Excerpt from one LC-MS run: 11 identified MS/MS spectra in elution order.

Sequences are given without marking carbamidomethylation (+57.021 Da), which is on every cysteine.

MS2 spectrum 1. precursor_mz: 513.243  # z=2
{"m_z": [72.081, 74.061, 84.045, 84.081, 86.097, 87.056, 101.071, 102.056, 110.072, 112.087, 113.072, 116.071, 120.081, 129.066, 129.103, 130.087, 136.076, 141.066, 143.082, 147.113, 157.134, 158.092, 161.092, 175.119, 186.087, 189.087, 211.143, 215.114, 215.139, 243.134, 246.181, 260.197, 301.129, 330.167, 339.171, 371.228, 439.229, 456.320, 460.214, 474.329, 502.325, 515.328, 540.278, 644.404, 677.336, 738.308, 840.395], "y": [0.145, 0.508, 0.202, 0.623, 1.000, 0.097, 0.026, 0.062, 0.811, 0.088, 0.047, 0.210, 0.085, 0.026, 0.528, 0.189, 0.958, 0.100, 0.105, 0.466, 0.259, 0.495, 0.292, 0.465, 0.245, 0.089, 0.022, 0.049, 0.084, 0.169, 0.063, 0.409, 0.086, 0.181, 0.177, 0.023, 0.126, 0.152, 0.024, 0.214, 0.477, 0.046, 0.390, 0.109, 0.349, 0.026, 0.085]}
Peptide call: NAYHTTYR
Estimated confidence: very strong
Elemental formula: C45H64N14O14; Matched intensity: 44%
Marked peaks:
y1 175.119
y3 439.229
y4 540.278
y5 677.336
y5^2+ 339.171
y6 840.395
b2 186.087
y5-H2O^2+ 330.167
a1 87.056
a2 158.092
imm(T) 74.061
imm(H) 110.072
imm(R-NH3) 112.087
imm(Y) 136.076

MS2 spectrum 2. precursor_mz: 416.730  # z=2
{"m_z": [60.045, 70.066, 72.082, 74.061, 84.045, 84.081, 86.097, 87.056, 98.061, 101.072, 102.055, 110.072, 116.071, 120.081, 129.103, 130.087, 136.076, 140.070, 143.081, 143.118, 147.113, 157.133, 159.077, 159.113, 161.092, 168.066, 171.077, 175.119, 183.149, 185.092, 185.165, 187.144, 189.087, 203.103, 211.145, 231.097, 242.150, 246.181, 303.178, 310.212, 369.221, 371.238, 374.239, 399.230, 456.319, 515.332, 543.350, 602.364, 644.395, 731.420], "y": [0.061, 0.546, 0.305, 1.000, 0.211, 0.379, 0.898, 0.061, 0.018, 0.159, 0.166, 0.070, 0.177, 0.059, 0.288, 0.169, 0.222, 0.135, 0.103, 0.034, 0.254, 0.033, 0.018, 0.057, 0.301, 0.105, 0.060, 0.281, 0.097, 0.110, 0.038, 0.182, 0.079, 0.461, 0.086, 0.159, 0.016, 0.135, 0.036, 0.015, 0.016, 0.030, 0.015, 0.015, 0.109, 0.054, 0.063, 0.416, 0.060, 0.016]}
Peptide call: TESVLQR
Estimated confidence: strong
Also possible: TEGEIRK - very weak
Elemental formula: C34H61N11O13; Matched intensity: 50%
Marked peaks (top candidate):
y1 175.119
y2 303.178
y4 515.332
y5 602.364
b2 231.097
a1 74.061
a2 203.103
internal-LQ 242.150
imm(S) 60.045
imm(V) 72.082
imm(E-H2O) 84.045
imm(L/I) 86.097
imm(Q) 101.072
imm(E) 102.055

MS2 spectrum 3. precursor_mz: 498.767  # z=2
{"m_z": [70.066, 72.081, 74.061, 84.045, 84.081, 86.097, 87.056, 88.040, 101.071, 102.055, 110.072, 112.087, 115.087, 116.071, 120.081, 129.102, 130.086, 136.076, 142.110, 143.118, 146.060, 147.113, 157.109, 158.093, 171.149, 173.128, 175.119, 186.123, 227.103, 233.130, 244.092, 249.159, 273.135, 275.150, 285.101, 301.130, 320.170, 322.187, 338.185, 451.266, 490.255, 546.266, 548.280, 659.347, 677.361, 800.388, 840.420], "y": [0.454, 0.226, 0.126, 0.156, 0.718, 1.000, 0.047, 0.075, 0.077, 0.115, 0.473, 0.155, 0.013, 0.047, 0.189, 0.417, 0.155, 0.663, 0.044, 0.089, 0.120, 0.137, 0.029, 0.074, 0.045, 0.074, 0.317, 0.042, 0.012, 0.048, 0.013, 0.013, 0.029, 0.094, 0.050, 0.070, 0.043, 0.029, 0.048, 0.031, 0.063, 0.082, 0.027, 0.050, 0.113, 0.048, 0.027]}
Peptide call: RYPELYR
Estimated confidence: very strong
Elemental formula: C46H69N13O12; Matched intensity: 49%
Marked peaks:
y1 175.119
y2 338.185
y3 451.266
y5 677.361
y6 840.420
b2 320.170
b4 546.266
b5 659.347
y1-H2O 157.109
y1-NH3 158.093
parent-NH3^2+ 490.255
internal-PE 227.103
imm(P) 70.066
imm(E-H2O) 84.045
imm(L/I) 86.097
imm(E) 102.055
imm(R-NH3) 112.087
imm(Y) 136.076

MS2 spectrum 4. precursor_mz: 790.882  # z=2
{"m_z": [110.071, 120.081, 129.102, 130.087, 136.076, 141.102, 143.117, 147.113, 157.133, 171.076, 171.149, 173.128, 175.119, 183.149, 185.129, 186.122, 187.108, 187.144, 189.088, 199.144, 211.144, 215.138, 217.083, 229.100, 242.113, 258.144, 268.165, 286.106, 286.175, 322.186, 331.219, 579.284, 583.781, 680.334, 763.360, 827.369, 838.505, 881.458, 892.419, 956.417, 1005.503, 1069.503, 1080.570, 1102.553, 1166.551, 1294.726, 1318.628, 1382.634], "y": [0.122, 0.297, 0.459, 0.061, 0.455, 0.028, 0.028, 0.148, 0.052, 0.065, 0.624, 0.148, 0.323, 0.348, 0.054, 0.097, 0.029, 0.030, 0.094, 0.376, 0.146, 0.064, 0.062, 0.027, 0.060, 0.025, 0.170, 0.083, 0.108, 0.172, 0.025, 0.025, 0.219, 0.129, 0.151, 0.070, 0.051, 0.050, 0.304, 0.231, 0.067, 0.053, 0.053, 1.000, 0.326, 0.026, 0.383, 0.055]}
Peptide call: VVSEPIEM[+15.9949]TQEFR
Estimated confidence: very strong
Elemental formula: C68H109N17O24S; Matched intensity: 62%
Marked peaks:
y1 175.119
y2 322.186
y4 579.284
y5 680.334
y6 827.369
y7 956.417
y8 1069.503
y9 1166.551
y9^2+ 583.781
y11 1382.634
b2 199.144
b3 286.175
y7-CH4SO 892.419
y8-CH4SO 1005.503
y9-CH4SO 1102.553
y11-CH4SO 1318.628
b3-H2O 268.165
a2 171.149
imm(F) 120.081

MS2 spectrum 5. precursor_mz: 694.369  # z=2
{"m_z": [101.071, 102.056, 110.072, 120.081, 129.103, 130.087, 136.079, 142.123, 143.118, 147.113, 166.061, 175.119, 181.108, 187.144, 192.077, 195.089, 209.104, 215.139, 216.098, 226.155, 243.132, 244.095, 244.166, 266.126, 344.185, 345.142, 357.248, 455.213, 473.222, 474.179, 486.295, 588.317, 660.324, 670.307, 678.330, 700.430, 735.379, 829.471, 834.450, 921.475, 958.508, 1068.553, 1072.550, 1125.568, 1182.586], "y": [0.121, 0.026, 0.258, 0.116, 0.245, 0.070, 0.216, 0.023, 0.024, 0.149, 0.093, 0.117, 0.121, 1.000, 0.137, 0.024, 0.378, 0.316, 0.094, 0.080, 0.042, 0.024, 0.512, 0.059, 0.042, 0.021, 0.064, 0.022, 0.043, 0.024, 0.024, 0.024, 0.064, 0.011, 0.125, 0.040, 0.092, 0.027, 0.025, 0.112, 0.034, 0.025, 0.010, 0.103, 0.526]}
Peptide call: TLTNEETLEIPK
Estimated confidence: very strong
Elemental formula: C60H102N14O23; Matched intensity: 47%
Marked peaks:
y1 147.113
y2 244.166
y3 357.248
y4 486.295
y6 700.430
y7 829.471
y8 958.508
y9 1072.550
b2 215.139
y1-H2O 129.103
y1-NH3 130.087
y2-H2O 226.155
b6-H2O 670.307
a2 187.144
internal-TNE 345.142
internal-EETL 473.222
imm(E) 102.056

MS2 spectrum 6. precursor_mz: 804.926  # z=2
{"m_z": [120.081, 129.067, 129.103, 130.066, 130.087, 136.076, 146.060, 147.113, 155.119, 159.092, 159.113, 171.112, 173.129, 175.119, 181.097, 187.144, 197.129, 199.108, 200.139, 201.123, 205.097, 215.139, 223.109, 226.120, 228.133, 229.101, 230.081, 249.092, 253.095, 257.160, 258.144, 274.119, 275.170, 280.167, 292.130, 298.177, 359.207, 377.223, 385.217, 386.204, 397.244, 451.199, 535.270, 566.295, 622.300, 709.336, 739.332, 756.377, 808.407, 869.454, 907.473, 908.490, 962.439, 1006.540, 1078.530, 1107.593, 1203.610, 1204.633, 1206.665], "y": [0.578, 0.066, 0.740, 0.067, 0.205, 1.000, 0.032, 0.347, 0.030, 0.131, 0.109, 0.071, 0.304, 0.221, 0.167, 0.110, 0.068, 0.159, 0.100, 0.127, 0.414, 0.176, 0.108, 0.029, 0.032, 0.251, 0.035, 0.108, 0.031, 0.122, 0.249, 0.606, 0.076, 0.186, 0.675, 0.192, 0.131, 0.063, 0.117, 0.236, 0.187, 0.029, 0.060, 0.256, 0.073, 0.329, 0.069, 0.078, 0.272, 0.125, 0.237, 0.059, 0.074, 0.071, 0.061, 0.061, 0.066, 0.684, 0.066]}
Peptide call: FGSIPTVVVSSSETAK
Estimated confidence: very strong
Elemental formula: C71H117N17O25; Matched intensity: 60%
Marked peaks:
y1 147.113
y5 535.270
y6 622.300
y7 709.336
y8 808.407
y9 907.473
y10 1006.540
y11 1107.593
y12 1204.633
b2 205.097
b3 292.130
y1-H2O 129.103
y1-NH3 130.087
y2-H2O 200.139
y2-NH3 201.123
b3-H2O 274.119
internal-PT-CO 171.112
internal-PT-H2O 181.097
internal-PT 199.108
internal-GSI 258.144
internal-SIP-H2O 280.167
internal-SIP 298.177
internal-PTVV 397.244
imm(F) 120.081

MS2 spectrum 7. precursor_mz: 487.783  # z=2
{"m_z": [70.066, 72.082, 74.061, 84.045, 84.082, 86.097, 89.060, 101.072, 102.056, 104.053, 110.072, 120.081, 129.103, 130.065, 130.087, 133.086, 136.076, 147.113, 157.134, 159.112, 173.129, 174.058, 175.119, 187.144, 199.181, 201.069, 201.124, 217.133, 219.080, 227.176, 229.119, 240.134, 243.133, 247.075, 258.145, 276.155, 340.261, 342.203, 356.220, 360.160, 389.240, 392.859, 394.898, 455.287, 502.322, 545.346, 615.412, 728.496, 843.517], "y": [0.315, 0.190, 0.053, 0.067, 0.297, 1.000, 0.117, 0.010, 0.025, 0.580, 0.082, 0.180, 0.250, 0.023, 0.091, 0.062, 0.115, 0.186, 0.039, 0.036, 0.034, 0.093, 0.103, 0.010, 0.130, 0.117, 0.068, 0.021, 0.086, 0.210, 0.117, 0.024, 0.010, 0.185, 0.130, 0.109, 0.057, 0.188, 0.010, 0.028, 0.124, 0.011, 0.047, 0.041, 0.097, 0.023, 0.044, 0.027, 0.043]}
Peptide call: MDLLLLEK
Estimated confidence: very strong
Elemental formula: C44H79N9O13S; Matched intensity: 71%
Marked peaks:
y1 147.113
y2 276.155
y3 389.240
y4 502.322
y5 615.412
y6 728.496
y7 843.517
b2 247.075
b3 360.160
y1-H2O 129.103
y1-NH3 130.087
y2-H2O 258.145
a2 219.080
internal-LL-CO 199.181
internal-DL-CO 201.124
internal-LL 227.176
internal-DL 229.119
internal-LE 243.133
internal-LLL 340.261
internal-DLL 342.203
internal-LLE 356.220
internal-DLLL 455.287
imm(E-H2O) 84.045
imm(K-NH3) 84.082
imm(L/I) 86.097
imm(E) 102.056
imm(M) 104.053

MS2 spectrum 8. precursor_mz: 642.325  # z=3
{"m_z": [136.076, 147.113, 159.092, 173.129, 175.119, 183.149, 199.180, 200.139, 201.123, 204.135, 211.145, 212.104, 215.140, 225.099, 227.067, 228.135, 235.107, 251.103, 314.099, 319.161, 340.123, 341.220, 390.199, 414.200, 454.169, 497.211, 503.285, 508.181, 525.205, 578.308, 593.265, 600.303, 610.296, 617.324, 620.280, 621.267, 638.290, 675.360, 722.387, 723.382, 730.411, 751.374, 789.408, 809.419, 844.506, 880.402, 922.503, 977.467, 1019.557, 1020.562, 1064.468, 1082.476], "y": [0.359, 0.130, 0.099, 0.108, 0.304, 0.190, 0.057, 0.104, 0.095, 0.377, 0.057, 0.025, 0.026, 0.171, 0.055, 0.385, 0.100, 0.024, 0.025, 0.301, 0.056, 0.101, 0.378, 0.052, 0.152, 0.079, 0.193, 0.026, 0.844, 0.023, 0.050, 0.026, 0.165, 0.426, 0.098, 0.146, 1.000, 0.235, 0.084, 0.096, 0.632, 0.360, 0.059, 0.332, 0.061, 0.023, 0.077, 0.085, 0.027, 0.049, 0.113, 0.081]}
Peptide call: SHDNALIEDSIINIADGK
Estimated confidence: very strong
Elemental formula: C81H133N23O31; Matched intensity: 73%
Marked peaks:
y1 147.113
y2 204.135
y3 319.161
y4 390.199
y5 503.285
y6 617.324
y7 730.411
b2 225.099
b3 340.123
b4 454.169
b5 525.205
b6 638.290
b7 751.374
b10 1082.476
y6-NH3 600.303
b5-NH3 508.181
b6-H2O 620.280
b6-NH3 621.267
b10-H2O 1064.468
a5 497.211
a6 610.296
a7 723.382
internal-SI-CO 173.129
internal-IN-CO 200.139
internal-SI 201.123
internal-IN 228.135
internal-IIN 341.220
internal-DNAL 414.200

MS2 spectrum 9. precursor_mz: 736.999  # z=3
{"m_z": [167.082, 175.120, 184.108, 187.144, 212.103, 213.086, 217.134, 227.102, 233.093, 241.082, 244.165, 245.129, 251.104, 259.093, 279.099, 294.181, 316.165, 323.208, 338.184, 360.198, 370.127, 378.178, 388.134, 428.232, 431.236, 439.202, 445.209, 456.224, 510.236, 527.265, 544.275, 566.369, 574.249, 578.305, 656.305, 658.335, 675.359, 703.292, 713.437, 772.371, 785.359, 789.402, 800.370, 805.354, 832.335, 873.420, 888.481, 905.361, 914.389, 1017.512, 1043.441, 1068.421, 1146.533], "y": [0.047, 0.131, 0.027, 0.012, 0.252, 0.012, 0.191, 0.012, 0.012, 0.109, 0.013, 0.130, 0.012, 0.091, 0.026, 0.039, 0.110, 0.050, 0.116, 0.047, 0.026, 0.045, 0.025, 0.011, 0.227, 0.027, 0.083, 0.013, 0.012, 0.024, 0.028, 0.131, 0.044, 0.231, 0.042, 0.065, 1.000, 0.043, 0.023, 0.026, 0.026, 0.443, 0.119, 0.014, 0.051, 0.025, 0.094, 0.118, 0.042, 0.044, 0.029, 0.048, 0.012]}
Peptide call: YDPNPFAEEEEVNPFANAR
Estimated confidence: very strong
Elemental formula: C98H137N25O34; Matched intensity: 80%
Marked peaks:
y1 175.120
y3 360.198
y4 431.236
y5 578.305
y6 675.359
y6^2+ 338.184
y7 789.402
y8 888.481
y9 1017.512
b2 279.099
b7 805.354
y6-NH3 658.335
y7-NH3 772.371
a2 251.104
internal-PN-CO 184.108
internal-PN 212.103
internal-DP 213.086
internal-PF-CO 217.134
internal-EE-H2O 241.082
internal-PF 245.129
internal-EE 259.093
internal-PFA 316.165
internal-EEE-H2O 370.127
internal-EEE 388.134
internal-PFAE 445.209
internal-PNPF 456.224
internal-PNPFA 527.265
internal-PFAEE 574.249
internal-PNPFAE 656.305
internal-PFAEEE 703.292

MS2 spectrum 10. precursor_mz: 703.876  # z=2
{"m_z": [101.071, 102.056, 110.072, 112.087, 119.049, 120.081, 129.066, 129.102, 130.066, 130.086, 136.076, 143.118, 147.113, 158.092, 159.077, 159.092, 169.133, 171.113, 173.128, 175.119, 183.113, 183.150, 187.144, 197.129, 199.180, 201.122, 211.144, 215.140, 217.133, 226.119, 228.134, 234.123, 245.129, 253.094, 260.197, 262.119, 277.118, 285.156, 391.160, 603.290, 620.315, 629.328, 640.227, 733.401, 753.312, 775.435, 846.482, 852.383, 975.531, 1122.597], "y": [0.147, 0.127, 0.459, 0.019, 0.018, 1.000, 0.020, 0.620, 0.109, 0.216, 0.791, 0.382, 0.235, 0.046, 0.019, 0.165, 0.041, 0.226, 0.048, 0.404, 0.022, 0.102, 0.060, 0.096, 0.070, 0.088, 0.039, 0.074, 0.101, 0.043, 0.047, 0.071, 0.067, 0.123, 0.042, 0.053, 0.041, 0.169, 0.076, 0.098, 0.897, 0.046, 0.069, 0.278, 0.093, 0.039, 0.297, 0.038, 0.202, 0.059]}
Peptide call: GLNFELLPFGSGR
Estimated confidence: very strong
Elemental formula: C65H99N17O18; Matched intensity: 56%
Marked peaks:
y1 175.119
y6 620.315
y7 733.401
y8 846.482
y9 975.531
y10 1122.597
b2 171.113
b3 285.156
y1-NH3 158.092
y6-NH3 603.290
a2 143.118
internal-LP-CO 183.150
internal-LP 211.144
internal-PF-CO 217.133
internal-LN 228.134
internal-NF-CO 234.123
internal-PF 245.129
internal-NF 262.119
internal-FE 277.118
internal-NFE 391.160
imm(E) 102.056
imm(R-NH3) 112.087
imm(F) 120.081

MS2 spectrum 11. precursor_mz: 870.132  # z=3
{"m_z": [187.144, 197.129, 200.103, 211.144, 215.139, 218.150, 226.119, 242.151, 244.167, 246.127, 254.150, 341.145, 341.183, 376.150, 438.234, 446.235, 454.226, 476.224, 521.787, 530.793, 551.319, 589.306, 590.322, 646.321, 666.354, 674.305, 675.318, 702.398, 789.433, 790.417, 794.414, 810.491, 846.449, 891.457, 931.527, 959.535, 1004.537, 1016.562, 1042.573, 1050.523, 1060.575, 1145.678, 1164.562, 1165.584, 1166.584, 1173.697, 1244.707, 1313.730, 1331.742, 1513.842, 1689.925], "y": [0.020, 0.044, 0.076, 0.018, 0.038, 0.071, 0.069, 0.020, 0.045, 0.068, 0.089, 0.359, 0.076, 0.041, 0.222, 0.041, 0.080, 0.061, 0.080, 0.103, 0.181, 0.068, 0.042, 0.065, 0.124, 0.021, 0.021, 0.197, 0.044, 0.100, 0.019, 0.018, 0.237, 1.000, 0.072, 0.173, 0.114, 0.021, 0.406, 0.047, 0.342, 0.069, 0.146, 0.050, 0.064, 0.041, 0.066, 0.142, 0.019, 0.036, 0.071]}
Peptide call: FRGDLISGLTIASLCIPQDIGYAK
Estimated confidence: very strong
Elemental formula: C117H190N30O35S; Matched intensity: 78%
Marked peaks:
y2 218.150
y4 438.234
y5 551.319
y6 666.354
y7 794.414
y8 891.457
y8^2+ 446.235
y9 1004.537
y10 1164.562
b4 476.224
b5 589.306
b6 702.398
b7 789.433
b8 846.449
b9 959.535
b10 1060.575
b10^2+ 530.793
b12 1244.707
b13 1331.742
b10-H2O 1042.573
b10-H2O^2+ 521.787
b13-H2O 1313.730
internal-LT-CO 187.144
internal-LT-H2O 197.129
internal-IP 211.144
internal-LT 215.139
internal-PQ 226.119
internal-PQD 341.145

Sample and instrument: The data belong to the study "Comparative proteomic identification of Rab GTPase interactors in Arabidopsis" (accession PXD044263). In terms of species, the sample is from Arabidopsis thaliana. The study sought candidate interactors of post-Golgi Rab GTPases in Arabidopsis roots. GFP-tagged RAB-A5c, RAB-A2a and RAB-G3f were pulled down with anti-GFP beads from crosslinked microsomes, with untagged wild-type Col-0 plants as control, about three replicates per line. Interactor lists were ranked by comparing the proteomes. Experimental condition: strain: Col-0; material: roots; treatment: naphthyl acetic acid; dose: 5 µM; time: 3 days after treatment (17 days growth); medium: 0.3x Murashige and Skoog, 1% sucrose, liquid; extract: anti-GFP co-immunoprecipitation of crosslinked microsomes. Protease: trypsin. Which instrument? Q Exactive.